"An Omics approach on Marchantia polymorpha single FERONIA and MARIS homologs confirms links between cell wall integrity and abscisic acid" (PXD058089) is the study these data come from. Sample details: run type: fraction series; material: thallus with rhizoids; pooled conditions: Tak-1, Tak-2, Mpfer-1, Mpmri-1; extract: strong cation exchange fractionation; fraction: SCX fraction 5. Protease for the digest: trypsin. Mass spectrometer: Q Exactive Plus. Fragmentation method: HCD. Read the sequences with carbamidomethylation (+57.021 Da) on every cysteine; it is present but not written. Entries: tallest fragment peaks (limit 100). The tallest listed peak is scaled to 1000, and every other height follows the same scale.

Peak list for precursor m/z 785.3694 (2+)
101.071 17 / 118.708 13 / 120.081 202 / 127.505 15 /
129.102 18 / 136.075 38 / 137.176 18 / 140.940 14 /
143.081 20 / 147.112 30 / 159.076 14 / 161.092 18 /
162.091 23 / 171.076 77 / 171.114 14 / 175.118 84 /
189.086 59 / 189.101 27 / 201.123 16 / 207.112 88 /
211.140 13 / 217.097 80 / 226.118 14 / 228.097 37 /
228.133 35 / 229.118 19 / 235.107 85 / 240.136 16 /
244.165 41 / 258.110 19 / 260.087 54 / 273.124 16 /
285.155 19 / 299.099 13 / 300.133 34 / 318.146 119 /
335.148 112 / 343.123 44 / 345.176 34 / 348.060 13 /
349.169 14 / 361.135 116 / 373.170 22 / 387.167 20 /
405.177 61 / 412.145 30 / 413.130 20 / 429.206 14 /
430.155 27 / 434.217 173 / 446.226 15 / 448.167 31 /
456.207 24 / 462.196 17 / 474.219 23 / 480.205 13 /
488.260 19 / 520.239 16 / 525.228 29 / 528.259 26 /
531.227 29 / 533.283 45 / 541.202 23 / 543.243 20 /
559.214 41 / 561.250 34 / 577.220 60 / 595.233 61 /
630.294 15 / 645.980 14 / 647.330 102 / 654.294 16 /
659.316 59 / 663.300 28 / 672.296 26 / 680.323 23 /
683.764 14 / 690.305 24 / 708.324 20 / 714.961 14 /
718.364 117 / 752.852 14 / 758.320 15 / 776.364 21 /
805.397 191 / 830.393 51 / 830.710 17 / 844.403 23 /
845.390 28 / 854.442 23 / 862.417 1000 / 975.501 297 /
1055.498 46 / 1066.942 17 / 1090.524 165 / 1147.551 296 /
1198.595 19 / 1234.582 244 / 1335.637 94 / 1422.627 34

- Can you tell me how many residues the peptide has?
  15 residues.

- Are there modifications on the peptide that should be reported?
  None to report.

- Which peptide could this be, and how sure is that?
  {"FSTSGDIGSANVVCR": "almost certain"}

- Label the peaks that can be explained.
  120.081 = imm(F) | 159.076 = int SA | 161.092 = int ST-CO | 171.076 = int ST-H2O | 171.114 = int IG | 175.118 = y1 | 189.086 = int ST | 201.123 = int DI-CO | 207.112 = a2 | 217.097 = b2-H2O | 229.118 = int DI | 235.107 = b2 | 260.087 = int SGD | 285.155 = int ANV | 318.146 = b3-H2O | 335.148 = y2 | 361.135 = int TSGD | 373.170 = int SGDI | 405.177 = b4-H2O | 434.217 = y3 | 462.196 = b5-H2O | 480.205 = b5 | 488.260 = y9(2+) | 533.283 = y4 | 577.220 = b6-H2O | 595.233 = b6 | 647.330 = y5 | 659.316 = y13-H2O(2+) | 680.323 = a7 | 690.305 = b7-H2O | 708.324 = b7 | 718.364 = y6 | 776.364 = precursor-H2O(2+) | 805.397 = y7 | 844.403 = y8-H2O | 845.390 = y8-NH3 | 862.417 = y8 | 975.501 = y9 | 1090.524 = y10 | 1147.551 = y11 | 1234.582 = y12 | 1335.637 = y13

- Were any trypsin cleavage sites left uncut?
  None present.